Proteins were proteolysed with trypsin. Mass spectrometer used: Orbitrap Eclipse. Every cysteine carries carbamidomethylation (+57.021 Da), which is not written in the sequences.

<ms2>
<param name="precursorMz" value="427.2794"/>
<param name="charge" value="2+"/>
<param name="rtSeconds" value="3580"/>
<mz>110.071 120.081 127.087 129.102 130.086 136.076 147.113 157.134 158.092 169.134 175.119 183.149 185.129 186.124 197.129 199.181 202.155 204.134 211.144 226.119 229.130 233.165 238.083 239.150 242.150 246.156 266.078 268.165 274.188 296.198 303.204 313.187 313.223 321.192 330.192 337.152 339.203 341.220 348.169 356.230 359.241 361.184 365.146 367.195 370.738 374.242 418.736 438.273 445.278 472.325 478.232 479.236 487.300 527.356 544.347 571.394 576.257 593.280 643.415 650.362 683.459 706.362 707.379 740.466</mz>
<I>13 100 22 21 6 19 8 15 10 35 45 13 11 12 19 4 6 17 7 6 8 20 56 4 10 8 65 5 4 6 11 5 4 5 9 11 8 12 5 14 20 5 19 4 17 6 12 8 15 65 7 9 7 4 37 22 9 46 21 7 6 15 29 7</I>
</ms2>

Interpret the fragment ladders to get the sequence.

The 2+ precursor ion, m/z 427.2794, has neutral mass 852.544 Da.

Take water plus a proton (19.018) as the start and read the y series from the C-terminus:
y1 147.113: +128.095 = K
y2 204.134: +57.021 = G
y3 303.204: +99.070 = V
y4 374.242: +71.038 = A
y5 445.278: +71.036 = A
y6 544.347: +99.069 = V
y7 643.415: +99.068 = V
y8 740.466: +97.051 = P
Last y ion to MH+: 113.09 = L/I

The spectrum matches LPVVAAVGK, whose calculated mass is 852.543 Da. The ladders do not distinguish L from I.

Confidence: confident
Explained peaks: [(129.102, "y1-H2O"), (130.086, "y1-NH3"), (147.113, "y1"), (183.149, "a2"), (186.124, "y2-H2O"), (204.134, "y2"), (211.144, "b2"), (303.204, "y3"), (356.230, "y4-H2O"), (370.738, "y8^2"), (374.242, "y4"), (445.278, "y5"), (544.347, "y6"), (643.415, "y7"), (740.466, "y8")]